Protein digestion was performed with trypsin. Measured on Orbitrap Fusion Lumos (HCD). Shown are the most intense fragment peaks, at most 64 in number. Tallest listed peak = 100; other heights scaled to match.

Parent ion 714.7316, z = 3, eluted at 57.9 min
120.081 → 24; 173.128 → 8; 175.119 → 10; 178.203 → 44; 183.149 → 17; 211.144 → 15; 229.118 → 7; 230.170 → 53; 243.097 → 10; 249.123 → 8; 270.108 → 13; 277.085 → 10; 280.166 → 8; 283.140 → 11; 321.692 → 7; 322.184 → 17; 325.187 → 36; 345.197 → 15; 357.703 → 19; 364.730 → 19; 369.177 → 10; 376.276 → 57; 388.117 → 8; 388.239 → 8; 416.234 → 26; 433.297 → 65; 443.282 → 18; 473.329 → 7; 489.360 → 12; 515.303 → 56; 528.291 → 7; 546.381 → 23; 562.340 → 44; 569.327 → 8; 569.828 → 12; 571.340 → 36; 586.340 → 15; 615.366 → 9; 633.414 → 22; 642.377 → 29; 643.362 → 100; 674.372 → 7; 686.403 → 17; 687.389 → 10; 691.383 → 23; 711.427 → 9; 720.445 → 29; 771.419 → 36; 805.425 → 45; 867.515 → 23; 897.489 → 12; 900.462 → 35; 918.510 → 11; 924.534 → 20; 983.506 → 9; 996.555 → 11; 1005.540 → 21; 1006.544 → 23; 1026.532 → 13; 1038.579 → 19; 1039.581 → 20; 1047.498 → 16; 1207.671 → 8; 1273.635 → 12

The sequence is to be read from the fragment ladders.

Since the precursor at m/z 714.7316 has charge 3+, its neutral mass is 2141.173 Da.

We read the y series from the C-terminus, starting from water plus a proton (19.018):
y1 376.276: +357.258 = K(+229.16)
y2 433.297: +57.021 = G
y3 562.340: +129.043 = E
y4 691.383: +129.043 = E
y5 805.425: +114.042 = N
y6 918.510: +113.085 = L/I
y7 1005.540: +87.030 = S
From the last y ion up to MH+: 1136.64 = an open gap

b ions, from the N-terminus, starting at a proton (1.007):
b1 345.197: +344.190 = D with the terminal +229.16
b2 416.234: +71.037 = A
b3 515.303: +99.069 = V
b4 643.362: +128.059 = Q
b? 924.534: +281.172 = an open gap
b? 1038.579: +114.045 = N

The complement of y 1005.540 lies 99.07 from b 1038.579: V

These steps get as far as (+229.16)-DAVQ(281.172 Da)NVSLNEEGK(+229.16), leaving the gaps open. L = Leu or Ile.

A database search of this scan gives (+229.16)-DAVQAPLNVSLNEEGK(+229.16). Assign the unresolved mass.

281.172 = APL (calculated 281.174)
Its calculated mass is 2141.173 Da, and the precursor gives 2141.173.

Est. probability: 0.99
Peaks accounted for: {"y1+": 376.276, "y2+": 433.297, "y3+": 562.340, "y4+": 691.383, "y5+": 805.425, "y6+": 918.510, "y7+": 1005.540, "b1+": 345.197, "b2+": 416.234, "b3+": 515.303, "b4+": 643.362, "b7+": 924.534, "b8+": 1038.579, "a2+": 388.239, "a4+": 615.366, "internal PLN": 325.187, "cleaved tag": 230.170, "y7+ iso1": 1006.544, "b8+ iso1": 1039.581}
Likely interfering peptide: (+229.16)-NVQAEEM(+15.99)VEFSSGLK(+229.16) (3+, m/z 714.71): b2+ 443.282, y2+ 489.360, y3+ 546.381, b3+ 571.340, y4+ 633.414, b4+ 642.377, y5+ 720.445, b5+ 771.419, y6+ 867.515, b6+ 900.462, y7+ 996.555, b7+ 1047.498